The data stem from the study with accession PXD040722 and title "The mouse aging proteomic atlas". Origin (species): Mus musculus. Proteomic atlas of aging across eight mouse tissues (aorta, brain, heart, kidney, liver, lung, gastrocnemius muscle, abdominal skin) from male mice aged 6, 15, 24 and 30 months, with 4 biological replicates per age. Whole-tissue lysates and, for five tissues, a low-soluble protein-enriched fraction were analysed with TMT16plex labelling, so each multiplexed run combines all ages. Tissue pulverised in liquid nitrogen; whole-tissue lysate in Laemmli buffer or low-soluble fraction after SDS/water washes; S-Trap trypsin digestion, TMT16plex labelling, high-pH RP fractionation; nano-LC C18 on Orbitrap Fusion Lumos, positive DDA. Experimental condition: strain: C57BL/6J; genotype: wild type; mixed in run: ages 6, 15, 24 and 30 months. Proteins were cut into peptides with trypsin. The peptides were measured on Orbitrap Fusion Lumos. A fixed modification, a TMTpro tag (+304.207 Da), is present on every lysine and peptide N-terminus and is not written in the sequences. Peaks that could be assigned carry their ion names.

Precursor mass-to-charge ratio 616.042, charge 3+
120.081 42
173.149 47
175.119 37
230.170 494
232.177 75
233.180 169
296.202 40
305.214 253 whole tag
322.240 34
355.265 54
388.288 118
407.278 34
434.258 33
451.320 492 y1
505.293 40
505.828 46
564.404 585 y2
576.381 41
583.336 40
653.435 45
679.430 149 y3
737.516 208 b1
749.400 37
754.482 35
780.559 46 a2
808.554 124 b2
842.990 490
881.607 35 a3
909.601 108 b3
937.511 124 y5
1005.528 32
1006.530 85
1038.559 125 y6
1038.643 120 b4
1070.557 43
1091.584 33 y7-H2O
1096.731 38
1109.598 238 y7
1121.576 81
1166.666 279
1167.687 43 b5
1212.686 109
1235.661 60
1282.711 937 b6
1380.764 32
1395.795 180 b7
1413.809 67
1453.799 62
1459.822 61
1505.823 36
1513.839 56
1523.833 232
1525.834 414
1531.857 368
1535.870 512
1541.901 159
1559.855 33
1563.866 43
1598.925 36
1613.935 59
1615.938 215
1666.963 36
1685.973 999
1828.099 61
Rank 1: KATEEDIK
P(correct): 0.99
Competing matches: -
Cleavages seen: 7 of 7; Precursor neutral mass: 1845.104 Da; Order not shown by the fragments: none